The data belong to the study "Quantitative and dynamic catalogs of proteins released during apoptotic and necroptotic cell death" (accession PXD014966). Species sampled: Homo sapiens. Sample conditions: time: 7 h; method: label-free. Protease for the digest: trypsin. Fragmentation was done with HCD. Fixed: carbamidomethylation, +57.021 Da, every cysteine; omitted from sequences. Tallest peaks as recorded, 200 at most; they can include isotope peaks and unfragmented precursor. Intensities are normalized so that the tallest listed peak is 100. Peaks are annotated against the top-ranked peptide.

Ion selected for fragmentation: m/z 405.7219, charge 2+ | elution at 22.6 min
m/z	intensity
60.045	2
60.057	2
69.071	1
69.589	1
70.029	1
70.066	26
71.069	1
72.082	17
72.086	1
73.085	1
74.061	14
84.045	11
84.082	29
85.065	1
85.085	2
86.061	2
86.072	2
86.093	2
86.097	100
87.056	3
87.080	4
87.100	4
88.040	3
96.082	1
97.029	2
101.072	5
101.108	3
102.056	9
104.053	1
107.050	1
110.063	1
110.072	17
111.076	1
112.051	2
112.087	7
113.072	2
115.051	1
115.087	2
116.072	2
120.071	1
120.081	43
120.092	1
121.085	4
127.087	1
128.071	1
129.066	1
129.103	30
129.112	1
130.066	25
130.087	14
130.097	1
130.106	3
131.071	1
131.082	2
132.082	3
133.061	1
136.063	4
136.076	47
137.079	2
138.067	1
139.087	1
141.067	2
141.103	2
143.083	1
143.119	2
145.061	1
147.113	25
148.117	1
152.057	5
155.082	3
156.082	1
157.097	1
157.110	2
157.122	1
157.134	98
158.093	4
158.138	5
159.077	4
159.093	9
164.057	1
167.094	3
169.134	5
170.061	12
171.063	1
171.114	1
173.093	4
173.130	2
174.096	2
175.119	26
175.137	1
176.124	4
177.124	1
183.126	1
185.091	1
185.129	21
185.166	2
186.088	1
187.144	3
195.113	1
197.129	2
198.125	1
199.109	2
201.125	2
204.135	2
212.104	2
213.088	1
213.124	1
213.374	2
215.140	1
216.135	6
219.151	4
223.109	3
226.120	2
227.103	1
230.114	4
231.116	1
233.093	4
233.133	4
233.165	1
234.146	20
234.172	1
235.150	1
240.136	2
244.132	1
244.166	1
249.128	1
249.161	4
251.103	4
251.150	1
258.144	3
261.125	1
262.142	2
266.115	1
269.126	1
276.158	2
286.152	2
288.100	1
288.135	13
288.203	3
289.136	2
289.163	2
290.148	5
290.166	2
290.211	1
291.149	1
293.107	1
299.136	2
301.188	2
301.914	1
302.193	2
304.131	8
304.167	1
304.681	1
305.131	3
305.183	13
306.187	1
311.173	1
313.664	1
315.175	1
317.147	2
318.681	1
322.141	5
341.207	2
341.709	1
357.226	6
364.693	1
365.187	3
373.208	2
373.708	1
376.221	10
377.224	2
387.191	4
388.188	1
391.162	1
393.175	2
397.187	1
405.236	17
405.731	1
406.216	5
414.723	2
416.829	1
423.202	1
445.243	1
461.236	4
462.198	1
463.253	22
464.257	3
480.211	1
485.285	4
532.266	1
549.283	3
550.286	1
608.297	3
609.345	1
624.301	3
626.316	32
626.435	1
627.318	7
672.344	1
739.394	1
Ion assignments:
60.045  immonium S
84.082  immonium K-NH3
85.085  immonium K-NH3 isotope
86.097  immonium L/I
87.100  immonium L/I isotope
101.108  immonium K
115.087  internal AA-CO
129.103  y1-H2O
130.087  y1-NH3
131.082  internal SA-CO
136.076  immonium Y
137.079  immonium Y isotope
141.067  internal SA-H2O
143.083  internal AA
147.113  y1
148.117  y1 isotope
157.134  a2
158.138  a2 isotope
159.077  internal SA
185.129  b2
212.104  internal SAA-H2O
216.135  y2-H2O
223.109  internal YS-CO
230.114  internal SAA
231.116  internal SAA isotope
233.093  internal YS-H2O
234.146  y2
235.150  y2 isotope
251.103  internal YS
304.131  internal YSA-H2O
305.183  y3
306.187  y3 isotope
313.664  y6^2+
317.147  internal SAAS
322.141  internal YSA
376.221  y4
377.224  y4 isotope
445.243  y5-H2O
463.253  y5
464.257  y5 isotope
626.316  y6
627.318  y6 isotope
739.394  y7
Matches:
  ALYSAASK, probability 0.99
Modifications: none | Elemental formula: C36H59N9O12 | Calculated mass: 809.4283 Da | Explained intensity: 51% | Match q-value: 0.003 | Protein's organism: Homo sapiens | Neutral mass: 809.429 Da